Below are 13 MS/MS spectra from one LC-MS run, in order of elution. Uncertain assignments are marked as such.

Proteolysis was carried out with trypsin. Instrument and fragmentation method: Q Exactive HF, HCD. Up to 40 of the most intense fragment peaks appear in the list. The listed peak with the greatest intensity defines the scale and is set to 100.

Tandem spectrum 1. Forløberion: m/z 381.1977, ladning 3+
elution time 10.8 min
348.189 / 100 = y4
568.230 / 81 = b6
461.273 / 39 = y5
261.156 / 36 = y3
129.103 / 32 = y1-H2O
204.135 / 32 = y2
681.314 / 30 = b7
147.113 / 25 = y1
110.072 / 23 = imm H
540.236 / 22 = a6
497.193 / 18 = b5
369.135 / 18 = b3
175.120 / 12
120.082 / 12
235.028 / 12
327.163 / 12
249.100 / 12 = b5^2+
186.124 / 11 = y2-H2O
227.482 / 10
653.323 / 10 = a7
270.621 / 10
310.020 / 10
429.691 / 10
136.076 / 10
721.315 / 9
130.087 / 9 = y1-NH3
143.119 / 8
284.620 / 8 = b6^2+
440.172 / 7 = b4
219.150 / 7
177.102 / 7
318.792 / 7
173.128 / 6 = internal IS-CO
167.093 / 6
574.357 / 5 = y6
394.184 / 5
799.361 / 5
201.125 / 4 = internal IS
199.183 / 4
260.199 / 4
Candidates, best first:
1. [+43.0058]-MGHAGAIISGGK (prob. 0.85)
Precursor error: +0.3 ppm

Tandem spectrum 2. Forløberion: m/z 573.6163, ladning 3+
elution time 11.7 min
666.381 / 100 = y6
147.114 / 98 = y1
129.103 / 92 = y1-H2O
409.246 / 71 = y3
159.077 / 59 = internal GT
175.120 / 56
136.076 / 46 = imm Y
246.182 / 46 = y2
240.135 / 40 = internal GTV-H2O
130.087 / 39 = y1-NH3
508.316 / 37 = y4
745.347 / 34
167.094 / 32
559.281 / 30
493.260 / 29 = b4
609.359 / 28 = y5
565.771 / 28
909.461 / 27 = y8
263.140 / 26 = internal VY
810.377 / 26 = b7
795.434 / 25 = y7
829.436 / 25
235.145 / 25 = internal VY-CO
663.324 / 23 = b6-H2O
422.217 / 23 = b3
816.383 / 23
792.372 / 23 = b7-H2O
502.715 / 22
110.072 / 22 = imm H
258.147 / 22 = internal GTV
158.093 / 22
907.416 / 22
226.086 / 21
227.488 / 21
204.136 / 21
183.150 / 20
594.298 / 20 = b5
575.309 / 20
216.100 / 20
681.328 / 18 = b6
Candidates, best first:
1. [+57.0215]-LNHATSENEGTVYVK (prob. 0.50)
2. LNH[+57.0215]ATSENEGTVYVK (prob. 0.25)

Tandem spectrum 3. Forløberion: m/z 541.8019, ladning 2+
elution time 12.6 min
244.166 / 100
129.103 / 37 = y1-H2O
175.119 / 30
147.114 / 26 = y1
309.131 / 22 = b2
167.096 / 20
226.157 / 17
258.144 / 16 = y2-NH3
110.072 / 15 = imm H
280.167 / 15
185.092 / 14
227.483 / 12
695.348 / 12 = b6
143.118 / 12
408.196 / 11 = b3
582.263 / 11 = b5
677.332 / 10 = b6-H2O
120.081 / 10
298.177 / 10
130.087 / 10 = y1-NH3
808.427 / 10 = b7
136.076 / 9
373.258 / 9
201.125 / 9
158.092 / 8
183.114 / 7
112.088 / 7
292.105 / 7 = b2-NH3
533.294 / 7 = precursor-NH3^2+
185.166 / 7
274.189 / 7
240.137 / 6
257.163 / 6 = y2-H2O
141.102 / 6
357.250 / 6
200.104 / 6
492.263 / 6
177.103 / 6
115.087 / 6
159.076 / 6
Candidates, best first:
1. NH[+57.0215]VSSILQK (prob. 0.45)
2. [+57.0215]-NHVSSILQK (prob. 0.30)

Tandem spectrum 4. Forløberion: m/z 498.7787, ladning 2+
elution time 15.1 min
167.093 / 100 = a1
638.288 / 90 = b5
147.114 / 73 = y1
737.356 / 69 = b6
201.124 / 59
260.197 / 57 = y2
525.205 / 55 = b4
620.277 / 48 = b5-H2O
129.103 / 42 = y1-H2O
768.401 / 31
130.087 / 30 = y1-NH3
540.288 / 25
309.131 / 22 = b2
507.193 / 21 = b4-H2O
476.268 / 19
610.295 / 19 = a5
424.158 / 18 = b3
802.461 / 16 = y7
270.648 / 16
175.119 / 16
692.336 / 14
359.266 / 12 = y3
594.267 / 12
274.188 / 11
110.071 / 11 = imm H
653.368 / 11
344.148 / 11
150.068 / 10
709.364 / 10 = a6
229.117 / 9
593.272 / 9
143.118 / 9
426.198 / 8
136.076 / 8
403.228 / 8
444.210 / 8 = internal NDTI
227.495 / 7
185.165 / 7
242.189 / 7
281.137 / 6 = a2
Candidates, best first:
1. [+57.0215]-HNDTIVLK (prob. 0.85)
Precursor error: +2.9 ppm

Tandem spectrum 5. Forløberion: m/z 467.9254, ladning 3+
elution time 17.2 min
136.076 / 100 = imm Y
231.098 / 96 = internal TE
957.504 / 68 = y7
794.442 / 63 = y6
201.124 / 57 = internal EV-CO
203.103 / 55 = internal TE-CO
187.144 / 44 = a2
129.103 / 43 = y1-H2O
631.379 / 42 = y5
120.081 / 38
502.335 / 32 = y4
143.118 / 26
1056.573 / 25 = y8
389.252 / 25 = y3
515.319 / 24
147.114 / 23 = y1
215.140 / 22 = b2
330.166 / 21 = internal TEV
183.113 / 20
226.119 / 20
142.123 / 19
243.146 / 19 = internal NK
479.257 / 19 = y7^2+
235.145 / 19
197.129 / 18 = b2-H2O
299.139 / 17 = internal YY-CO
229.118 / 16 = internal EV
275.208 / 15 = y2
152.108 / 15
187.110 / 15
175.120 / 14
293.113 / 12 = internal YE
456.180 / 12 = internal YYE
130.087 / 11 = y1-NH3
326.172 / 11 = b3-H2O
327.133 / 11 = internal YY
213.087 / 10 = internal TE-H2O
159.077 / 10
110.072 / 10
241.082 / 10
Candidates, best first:
1. LTEVYYELNKK at M+2 (prob. 0.99)

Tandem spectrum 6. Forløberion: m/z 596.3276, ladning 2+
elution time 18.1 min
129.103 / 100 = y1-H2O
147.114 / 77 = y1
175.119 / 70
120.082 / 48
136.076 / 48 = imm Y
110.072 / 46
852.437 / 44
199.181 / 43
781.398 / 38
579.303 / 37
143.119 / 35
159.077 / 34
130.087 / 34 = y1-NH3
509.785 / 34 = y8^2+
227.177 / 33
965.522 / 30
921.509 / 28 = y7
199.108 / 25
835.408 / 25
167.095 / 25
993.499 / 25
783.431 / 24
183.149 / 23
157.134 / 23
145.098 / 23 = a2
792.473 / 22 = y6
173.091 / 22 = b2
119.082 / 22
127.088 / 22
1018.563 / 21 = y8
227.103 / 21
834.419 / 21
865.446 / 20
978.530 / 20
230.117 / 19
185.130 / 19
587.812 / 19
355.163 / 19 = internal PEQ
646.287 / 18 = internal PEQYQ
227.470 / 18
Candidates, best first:
1. ATPEQYQILK at M+1 (prob. 0.75)

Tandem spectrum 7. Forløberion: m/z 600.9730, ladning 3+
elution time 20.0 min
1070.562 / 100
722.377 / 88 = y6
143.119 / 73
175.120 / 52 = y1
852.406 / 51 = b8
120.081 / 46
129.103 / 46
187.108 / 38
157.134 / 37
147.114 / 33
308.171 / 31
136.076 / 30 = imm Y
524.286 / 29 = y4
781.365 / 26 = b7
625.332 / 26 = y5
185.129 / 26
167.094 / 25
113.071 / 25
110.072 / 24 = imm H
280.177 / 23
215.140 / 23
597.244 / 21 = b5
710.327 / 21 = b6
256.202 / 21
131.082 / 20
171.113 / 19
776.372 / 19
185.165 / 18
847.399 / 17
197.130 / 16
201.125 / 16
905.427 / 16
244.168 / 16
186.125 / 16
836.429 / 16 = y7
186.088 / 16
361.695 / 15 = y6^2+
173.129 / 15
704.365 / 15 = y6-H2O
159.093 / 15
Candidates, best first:
1. [+43.0058]-DVAMHIAAINPTYVSR (prob. 0.75)

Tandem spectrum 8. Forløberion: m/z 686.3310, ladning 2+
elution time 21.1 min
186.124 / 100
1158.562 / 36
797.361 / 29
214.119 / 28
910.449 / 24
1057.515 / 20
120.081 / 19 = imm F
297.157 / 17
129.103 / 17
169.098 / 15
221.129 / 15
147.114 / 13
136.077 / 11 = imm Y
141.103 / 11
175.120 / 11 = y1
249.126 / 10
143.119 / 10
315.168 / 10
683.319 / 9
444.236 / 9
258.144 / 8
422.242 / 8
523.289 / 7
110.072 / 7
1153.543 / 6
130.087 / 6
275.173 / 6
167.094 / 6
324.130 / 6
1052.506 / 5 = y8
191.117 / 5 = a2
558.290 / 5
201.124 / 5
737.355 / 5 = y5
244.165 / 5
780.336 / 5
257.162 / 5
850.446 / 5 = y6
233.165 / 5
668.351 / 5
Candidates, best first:
1. FATSDLND[+57.0215]LYR (prob. 0.35)

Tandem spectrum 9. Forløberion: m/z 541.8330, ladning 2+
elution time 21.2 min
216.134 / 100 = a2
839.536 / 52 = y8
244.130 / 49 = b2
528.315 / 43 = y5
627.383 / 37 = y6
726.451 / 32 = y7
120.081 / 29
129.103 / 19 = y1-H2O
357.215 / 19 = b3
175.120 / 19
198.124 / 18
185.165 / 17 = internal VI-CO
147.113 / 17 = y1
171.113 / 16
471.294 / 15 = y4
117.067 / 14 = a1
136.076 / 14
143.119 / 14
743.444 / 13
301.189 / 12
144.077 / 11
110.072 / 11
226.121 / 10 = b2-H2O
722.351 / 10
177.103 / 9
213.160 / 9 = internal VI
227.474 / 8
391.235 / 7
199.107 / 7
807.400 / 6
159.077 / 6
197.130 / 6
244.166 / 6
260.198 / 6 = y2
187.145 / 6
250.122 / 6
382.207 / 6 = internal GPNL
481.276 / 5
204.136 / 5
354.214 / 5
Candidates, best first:
1. [+57.0215]-SVIVVGPNLK (prob. 0.65)

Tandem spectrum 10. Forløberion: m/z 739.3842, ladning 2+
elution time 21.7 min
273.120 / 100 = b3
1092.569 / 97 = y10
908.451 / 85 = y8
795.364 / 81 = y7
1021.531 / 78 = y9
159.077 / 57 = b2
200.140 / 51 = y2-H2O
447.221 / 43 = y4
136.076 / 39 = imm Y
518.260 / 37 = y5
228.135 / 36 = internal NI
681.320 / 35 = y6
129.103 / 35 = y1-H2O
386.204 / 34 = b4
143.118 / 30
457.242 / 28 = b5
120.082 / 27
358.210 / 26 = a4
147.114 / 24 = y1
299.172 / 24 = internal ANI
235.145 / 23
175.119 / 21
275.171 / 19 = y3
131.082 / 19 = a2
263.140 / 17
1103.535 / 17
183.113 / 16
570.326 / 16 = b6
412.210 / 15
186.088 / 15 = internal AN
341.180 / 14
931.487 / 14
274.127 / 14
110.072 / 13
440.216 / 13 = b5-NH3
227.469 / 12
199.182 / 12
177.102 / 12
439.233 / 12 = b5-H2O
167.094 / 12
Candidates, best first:
1. SANIALINYAD[+57.0215]GAK (prob. 0.75)

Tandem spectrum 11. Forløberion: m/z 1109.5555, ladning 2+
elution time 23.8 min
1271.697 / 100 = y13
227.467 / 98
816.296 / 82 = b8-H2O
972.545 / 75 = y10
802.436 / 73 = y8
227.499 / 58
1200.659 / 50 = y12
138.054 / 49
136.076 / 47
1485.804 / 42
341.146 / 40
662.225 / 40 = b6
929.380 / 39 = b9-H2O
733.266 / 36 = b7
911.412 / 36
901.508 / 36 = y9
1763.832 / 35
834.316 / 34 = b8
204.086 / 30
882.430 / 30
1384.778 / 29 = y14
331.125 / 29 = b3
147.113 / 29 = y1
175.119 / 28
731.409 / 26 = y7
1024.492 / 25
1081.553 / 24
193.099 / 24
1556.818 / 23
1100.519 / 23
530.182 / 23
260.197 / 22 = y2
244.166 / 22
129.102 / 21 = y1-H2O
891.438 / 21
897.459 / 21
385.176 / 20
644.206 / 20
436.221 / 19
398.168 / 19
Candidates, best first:
1. [+57.0215]-SGESEDATIADIAVATNAGQIK (prob. 0.20)
2. SGE[+57.0215]SEDATIADIAVATNAGQIK (prob. 0.15)

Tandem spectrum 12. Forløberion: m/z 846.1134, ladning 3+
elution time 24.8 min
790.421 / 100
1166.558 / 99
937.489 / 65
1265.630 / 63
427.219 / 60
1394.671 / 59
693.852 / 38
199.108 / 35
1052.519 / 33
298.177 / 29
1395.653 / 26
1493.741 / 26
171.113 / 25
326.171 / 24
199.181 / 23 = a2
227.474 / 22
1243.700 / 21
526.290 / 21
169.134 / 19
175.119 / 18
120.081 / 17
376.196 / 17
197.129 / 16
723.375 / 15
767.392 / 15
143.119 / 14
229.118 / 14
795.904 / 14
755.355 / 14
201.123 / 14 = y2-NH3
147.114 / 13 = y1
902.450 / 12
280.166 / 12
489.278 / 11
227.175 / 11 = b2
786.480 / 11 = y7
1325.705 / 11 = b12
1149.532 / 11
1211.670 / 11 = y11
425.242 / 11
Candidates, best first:
1. IIALTHIGYNDNPNVDNDILLAK (prob. 0.50)

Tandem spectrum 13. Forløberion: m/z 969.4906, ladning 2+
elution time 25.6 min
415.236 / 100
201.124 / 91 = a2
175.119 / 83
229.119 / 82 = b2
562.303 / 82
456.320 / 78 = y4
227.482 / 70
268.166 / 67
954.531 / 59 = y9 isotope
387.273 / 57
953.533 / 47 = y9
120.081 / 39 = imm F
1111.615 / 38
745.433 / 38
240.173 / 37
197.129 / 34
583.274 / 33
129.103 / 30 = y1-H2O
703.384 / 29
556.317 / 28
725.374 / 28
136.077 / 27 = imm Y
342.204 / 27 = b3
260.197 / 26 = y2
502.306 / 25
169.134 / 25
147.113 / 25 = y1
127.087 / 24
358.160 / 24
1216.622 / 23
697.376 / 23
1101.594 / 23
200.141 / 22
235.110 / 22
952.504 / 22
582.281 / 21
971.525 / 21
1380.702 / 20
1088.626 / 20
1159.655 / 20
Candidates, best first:
1. DLLSEYDFPGDDIPVIK at M+2 (prob. 0.90)